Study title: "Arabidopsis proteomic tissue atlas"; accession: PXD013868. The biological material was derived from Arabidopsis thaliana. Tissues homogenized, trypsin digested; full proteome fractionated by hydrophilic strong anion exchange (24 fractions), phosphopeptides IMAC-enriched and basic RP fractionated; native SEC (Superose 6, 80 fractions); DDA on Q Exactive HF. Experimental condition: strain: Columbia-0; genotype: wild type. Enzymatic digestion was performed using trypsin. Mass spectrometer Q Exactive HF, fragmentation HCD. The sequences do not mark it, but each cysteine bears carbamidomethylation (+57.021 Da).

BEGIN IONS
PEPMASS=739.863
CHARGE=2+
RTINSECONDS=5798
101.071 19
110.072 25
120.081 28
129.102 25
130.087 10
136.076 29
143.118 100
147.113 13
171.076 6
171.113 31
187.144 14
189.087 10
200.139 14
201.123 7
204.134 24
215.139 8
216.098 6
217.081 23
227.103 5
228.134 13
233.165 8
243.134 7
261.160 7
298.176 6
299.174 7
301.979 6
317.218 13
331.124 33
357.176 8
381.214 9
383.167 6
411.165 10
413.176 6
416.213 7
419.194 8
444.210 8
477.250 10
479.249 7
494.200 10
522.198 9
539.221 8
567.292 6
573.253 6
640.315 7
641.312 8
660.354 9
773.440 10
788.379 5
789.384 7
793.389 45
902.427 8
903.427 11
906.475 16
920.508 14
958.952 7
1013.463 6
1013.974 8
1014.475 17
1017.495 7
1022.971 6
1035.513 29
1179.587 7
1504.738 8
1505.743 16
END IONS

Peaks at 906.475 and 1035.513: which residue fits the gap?
The match is glutamate (E): gap 129.038, residue mass 129.043.

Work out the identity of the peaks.
y6+ 793.389
b3+ 331.124
y8+ 1035.513
F immonium 120.081
y1-H2O+ 129.102
b2+ 217.081
y7+ 906.475
y1+ 147.113
a2+ 189.087
y1-NH3+ 130.087
y3+ 381.214
b4+ 444.210
int ENI 357.176
a4+ 416.213
y8-H2O+ 1017.495
b5+ 573.253
y4+ 567.292

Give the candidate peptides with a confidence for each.
1. SENIELPEWFSK (99%)

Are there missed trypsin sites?
There are none.

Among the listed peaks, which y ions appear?
y1, y3, y4, y6, y7 and y8.

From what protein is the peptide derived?
(thale cress) hypothetical protein (AT9943_LOCUS10199, A0A7G2EIM8), residues 787 to 798 (shared; other genes: 3).

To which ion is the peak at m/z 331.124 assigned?
At m/z 331.124 the ion is b3+, which denotes the first 3 residues (SEN), charge 1+.